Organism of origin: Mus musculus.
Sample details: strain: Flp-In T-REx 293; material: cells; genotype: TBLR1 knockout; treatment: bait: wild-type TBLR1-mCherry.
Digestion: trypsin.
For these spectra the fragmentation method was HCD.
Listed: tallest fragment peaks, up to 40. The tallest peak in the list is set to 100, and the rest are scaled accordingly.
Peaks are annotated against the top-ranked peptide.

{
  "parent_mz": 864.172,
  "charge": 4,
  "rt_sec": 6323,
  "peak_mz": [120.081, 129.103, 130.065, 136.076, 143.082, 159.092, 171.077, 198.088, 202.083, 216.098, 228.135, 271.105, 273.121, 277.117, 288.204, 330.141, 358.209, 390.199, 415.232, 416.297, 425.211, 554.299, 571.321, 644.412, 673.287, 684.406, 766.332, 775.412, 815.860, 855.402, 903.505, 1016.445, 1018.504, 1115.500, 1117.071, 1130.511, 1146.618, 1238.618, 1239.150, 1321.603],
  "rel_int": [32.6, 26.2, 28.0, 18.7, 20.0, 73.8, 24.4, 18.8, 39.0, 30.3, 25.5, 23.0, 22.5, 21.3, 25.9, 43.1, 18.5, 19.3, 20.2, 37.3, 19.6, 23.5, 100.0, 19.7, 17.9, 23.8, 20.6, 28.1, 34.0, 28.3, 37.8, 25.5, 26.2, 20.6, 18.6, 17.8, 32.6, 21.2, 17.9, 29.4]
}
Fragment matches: 416.297 y3 +LRK, 644.412 y5 +LD, 903.505 y7 +C(+57.02)V, 1146.618 y10 +GSV, 1238.618 y24^2, 216.098 b2 +(+57.02)-GT, 273.121 b3 +G, 330.141 b4 +G, 129.103 y1-18, 198.088 b2-18, 425.211 b5-18, 228.135 int GGI, 390.199 int IFE, 120.081 immonium F, 159.092 immonium W
Sequence: (+57.02)-GTGGIFEVC(+57.02)WNAAGDKVGASASDGSVC(+57.02)VLDLRK
How sure: less likely